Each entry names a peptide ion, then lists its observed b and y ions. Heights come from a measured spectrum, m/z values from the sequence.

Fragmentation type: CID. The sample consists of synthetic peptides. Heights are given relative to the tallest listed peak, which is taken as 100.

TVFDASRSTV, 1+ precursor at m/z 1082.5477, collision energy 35
```
x=462.267 y=1.0 = y4
x=463.219 y=1.0 = b4
x=534.256 y=2.0 = b5
x=549.299 y=4.0 = y5
x=620.336 y=100.0 = y6
x=621.288 y=4.0 = b6
x=735.363 y=4.0 = y7
x=777.389 y=24.0 = b7
x=864.421 y=4.0 = b8
x=882.432 y=5.0 = y8
x=965.469 y=8.0 = b9
x=981.500 y=3.0 = y9
```

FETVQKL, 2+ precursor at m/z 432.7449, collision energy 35
```
x=132.102 y=3.0 = y1
x=260.197 y=10.0 = y2
x=277.118 y=53.0 = b2
x=359.211 y=3.0 = y6^2
x=367.198 y=9.0 = b6^2
x=378.166 y=8.0 = b3
x=388.255 y=9.0 = y3
x=477.234 y=3.0 = b4
x=487.324 y=11.0 = y4
x=588.372 y=100.0 = y5
x=605.293 y=8.0 = b5
x=717.414 y=5.0 = y6
x=733.388 y=11.0 = b6
```

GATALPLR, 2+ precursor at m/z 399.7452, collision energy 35
```
x=129.066 y=4.0 = b2
x=175.119 y=7.0 = y1
x=230.114 y=9.0 = b3
x=285.192 y=2.0 = y5^2
x=288.203 y=5.0 = y2
x=301.151 y=18.0 = b4
x=335.716 y=35.0 = y6^2
x=371.235 y=13.0 = y7^2
x=385.256 y=100.0 = y3
x=414.235 y=46.0 = b5
x=498.340 y=41.0 = y4
x=511.287 y=6.0 = b6
x=569.377 y=19.0 = y5
x=624.372 y=9.0 = b7
x=670.425 y=7.0 = y6
```

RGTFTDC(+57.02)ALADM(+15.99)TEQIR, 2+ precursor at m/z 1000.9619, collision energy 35
```
x=416.262 y=8.0 = y3
x=545.304 y=2.0 = y4
x=546.771 y=1.0 = y9^2
x=582.290 y=1.0 = y10^2
x=646.352 y=3.0 = y5
x=662.305 y=2.0 = y11^2
x=678.321 y=88.0 = b6
x=793.387 y=41.0 = y6
x=838.351 y=2.0 = b7
x=843.877 y=2.0 = y14^2
x=857.364 y=1.0 = b15^2
x=894.401 y=1.0 = y15^2
x=908.414 y=2.0 = y7
x=909.388 y=3.0 = b8
x=922.911 y=2.0 = y16^2
x=979.451 y=19.0 = y8
x=1022.472 y=7.0 = b9
x=1093.510 y=11.0 = b10
x=1163.573 y=3.0 = y10
x=1208.536 y=100.0 = b11
x=1323.603 y=50.0 = y11
x=1355.572 y=1.0 = b12
x=1438.630 y=1.0 = y12
x=1456.620 y=1.0 = b13
x=1585.662 y=6.0 = b14
x=1713.721 y=2.0 = b15
x=1826.805 y=3.0 = b16
```

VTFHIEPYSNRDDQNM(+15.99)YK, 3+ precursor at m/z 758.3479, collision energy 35
```
x=286.131 y=1.5 = y4^2
x=310.176 y=4.5 = y2
x=457.212 y=15.1 = y3
x=485.251 y=19.7 = b4
x=571.254 y=6.1 = y4
x=594.788 y=3.0 = b10^2
x=598.335 y=24.2 = b5
x=600.259 y=4.5 = y9^2
x=643.775 y=10.6 = y10^2
x=672.838 y=6.1 = b11^2
x=699.313 y=19.7 = y5
x=725.307 y=33.3 = y11^2
x=727.377 y=28.8 = b6
x=730.352 y=18.2 = b12^2
x=773.833 y=48.5 = y12^2
x=787.865 y=22.7 = b13^2
x=814.340 y=7.6 = y6
x=838.354 y=74.2 = y13^2
x=851.895 y=3.0 = b14^2
x=894.896 y=100.0 = y14^2
x=908.916 y=6.1 = b15^2
x=929.367 y=1.5 = y7
x=963.426 y=40.9 = y15^2
x=982.434 y=10.6 = b16^2
x=987.493 y=1.5 = b8
x=1036.960 y=22.7 = y16^2
x=1063.965 y=4.5 = b17^2
x=1087.484 y=4.5 = y17^2
```

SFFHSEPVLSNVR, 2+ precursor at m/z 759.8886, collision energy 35
```
x=274.187 y=1.0 = y2
x=382.176 y=2.0 = b3
x=388.230 y=3.0 = y3
x=457.259 y=2.0 = y8^2
x=475.262 y=12.0 = y4
x=500.775 y=4.0 = y9^2
x=519.235 y=19.0 = b4
x=522.761 y=1.0 = b9^2
x=566.277 y=1.0 = b10^2
x=569.304 y=57.0 = y10^2
x=588.346 y=14.0 = y5
x=606.267 y=17.0 = b5
x=623.299 y=2.0 = b11^2
x=642.838 y=35.0 = y11^2
x=687.415 y=4.0 = y6
x=716.373 y=9.0 = y12^2
x=735.310 y=41.0 = b6
x=784.468 y=100.0 = y7
x=832.362 y=1.0 = b7
x=913.510 y=38.0 = y8
x=931.431 y=6.0 = b8
x=1000.542 y=73.0 = y9
x=1044.515 y=7.0 = b9
x=1131.547 y=1.0 = b10
x=1137.601 y=14.0 = y10
x=1245.590 y=1.0 = b11
x=1284.670 y=1.0 = y11
x=1344.658 y=2.0 = b12
```

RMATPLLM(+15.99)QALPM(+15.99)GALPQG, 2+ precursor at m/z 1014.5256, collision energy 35
```
x=301.151 y=9.0 = y3
x=414.235 y=5.0 = y4
x=460.234 y=4.0 = b4
x=542.293 y=1.0 = y6
x=670.370 y=3.0 = b6
x=783.455 y=7.0 = b7
x=786.381 y=74.0 = y8
x=807.912 y=10.0 = b15^2
x=864.454 y=29.0 = b16^2
x=899.466 y=13.0 = y9
x=912.980 y=3.0 = b17^2
x=930.490 y=8.0 = b8
x=970.503 y=4.0 = y10
x=977.010 y=20.0 = b18^2
x=1058.549 y=5.0 = b9
x=1098.561 y=3.0 = y11
x=1129.586 y=13.0 = b10
x=1242.670 y=100.0 = b11
x=1245.597 y=4.0 = y12
x=1339.723 y=1.0 = b12
x=1358.681 y=2.0 = y13
x=1486.758 y=5.0 = b13
x=1568.818 y=8.0 = y15
x=1614.816 y=10.0 = b15
x=1669.865 y=2.0 = y16
x=1727.901 y=68.0 = b16
```

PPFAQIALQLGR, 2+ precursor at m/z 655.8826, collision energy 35
```
x=195.113 y=2.0 = b2
x=232.140 y=7.0 = y2
x=329.206 y=1.0 = y6^2
x=342.181 y=13.0 = b3
x=345.224 y=13.0 = y3
x=385.748 y=6.0 = y7^2
x=413.218 y=20.0 = b4
x=473.283 y=24.0 = y4
x=541.277 y=27.0 = b5
x=558.830 y=4.0 = y10^2
x=586.367 y=35.0 = y5
x=607.356 y=100.0 = y11^2
x=657.404 y=13.0 = y6
x=725.398 y=15.0 = b7
x=770.488 y=58.0 = y7
x=838.482 y=11.0 = b8
x=898.547 y=49.0 = y8
x=966.541 y=12.0 = b9
x=969.584 y=63.0 = y9
x=1079.625 y=5.0 = b10
x=1116.652 y=37.0 = y10
x=1136.646 y=2.0 = b11
x=1213.705 y=22.0 = y11
```

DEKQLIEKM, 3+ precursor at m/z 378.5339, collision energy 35
```
x=150.058 y=4.0 = y1
x=245.077 y=11.0 = b2
x=251.119 y=4.0 = b4^2
x=260.644 y=20.0 = y4^2
x=278.153 y=6.0 = y2
x=307.661 y=16.0 = b5^2
x=317.186 y=10.0 = y5^2
x=364.203 y=50.0 = b6^2
x=373.172 y=100.0 = b3
x=407.196 y=96.0 = y3
x=428.724 y=2.0 = b7^2
x=445.262 y=52.0 = y7^2
x=492.772 y=6.0 = b8^2
x=501.230 y=24.0 = b4
x=509.784 y=3.0 = y8^2
x=520.280 y=45.0 = y4
x=614.314 y=46.0 = b5
x=633.364 y=3.0 = y5
```

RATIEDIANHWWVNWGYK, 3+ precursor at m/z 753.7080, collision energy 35
```
x=310.176 y=5.0 = y2
x=329.193 y=1.0 = b3
x=343.677 y=1.0 = b6^2
x=367.198 y=12.0 = y3
x=400.219 y=2.0 = b7^2
x=435.738 y=3.0 = b8^2
x=442.277 y=2.0 = b4
x=476.737 y=2.0 = y7^2
x=492.759 y=1.0 = b9^2
x=553.277 y=21.0 = y4
x=561.289 y=81.0 = b10^2
x=569.777 y=3.0 = y8^2
x=571.320 y=10.0 = b5
x=638.307 y=27.0 = y9^2
x=654.328 y=23.0 = b11^2
x=667.320 y=25.0 = y5
x=686.347 y=100.0 = b6
x=695.328 y=10.0 = y10^2
x=730.847 y=9.0 = y11^2
x=747.368 y=3.0 = b12^2
x=766.388 y=27.0 = y6
x=787.389 y=81.0 = y12^2
x=796.902 y=19.0 = b13^2
x=799.431 y=14.0 = b7
x=844.902 y=14.0 = y13^2
x=853.924 y=29.0 = b14^2
x=870.468 y=23.0 = b8
x=909.423 y=3.0 = y14^2
x=946.963 y=15.0 = b15^2
x=952.468 y=90.0 = y7
x=965.965 y=2.0 = y15^2
x=975.474 y=29.0 = b16^2
x=984.511 y=65.0 = b9
x=1016.489 y=2.0 = y16^2
x=1052.008 y=1.0 = y17^2
x=1057.006 y=19.0 = b17^2
x=1121.570 y=20.0 = b10
x=1138.547 y=53.0 = y8
x=1275.606 y=5.0 = y9
x=1307.649 y=3.0 = b11
x=1389.649 y=2.0 = y10
```

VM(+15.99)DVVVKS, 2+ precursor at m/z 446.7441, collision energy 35
```
x=216.644 y=4.0 = y4^2
x=234.145 y=47.0 = y2
x=247.111 y=18.0 = b2
x=333.213 y=20.0 = y3
x=362.138 y=25.0 = b3
x=394.223 y=10.0 = b7^2
x=397.210 y=18.0 = y7^2
x=432.282 y=25.0 = y4
x=461.206 y=23.0 = b4
x=531.350 y=12.0 = y5
x=560.275 y=42.0 = b5
x=646.377 y=100.0 = y6
x=659.343 y=83.0 = b6
x=787.438 y=3.0 = b7
x=793.412 y=18.0 = y7
```